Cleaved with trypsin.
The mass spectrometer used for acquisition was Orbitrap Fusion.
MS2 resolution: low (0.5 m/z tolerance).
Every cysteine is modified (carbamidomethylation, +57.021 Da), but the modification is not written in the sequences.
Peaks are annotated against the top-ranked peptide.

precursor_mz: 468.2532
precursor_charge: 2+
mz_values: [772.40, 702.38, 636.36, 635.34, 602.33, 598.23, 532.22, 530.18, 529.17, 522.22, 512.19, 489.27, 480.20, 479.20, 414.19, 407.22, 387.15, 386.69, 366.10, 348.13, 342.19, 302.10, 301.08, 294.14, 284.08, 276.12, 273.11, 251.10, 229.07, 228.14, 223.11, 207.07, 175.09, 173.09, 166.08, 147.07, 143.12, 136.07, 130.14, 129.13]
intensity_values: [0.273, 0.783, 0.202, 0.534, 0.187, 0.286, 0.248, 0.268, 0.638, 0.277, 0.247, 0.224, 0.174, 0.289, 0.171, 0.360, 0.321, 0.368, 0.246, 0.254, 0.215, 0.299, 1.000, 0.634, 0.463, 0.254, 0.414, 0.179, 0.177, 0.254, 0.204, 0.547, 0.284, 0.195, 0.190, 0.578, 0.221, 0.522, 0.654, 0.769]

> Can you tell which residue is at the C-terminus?
Lysine [K].

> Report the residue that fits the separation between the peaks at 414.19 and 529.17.
The observed gap, 114.98, agrees with the residue mass of aspartate (D), 115.03.

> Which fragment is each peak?
- y(1)-H2O, 129.13
- y(1), 147.07
- a(2), 273.11
- y(2)-H2O, 276.12
- y(2), 294.14
- b(2), 301.08
- y(6)^2+, 386.69
- y(3), 407.22
- b(3), 414.19
- y(4), 522.22
- b(4), 529.17
- b(4) iso1, 530.18
- y(5), 635.34
- y(5) iso1, 636.36
- y(6), 772.40

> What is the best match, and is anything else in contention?
YHIDIFK (confidence 99%)

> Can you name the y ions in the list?
y1, y2, y3, y4, y5 and y6.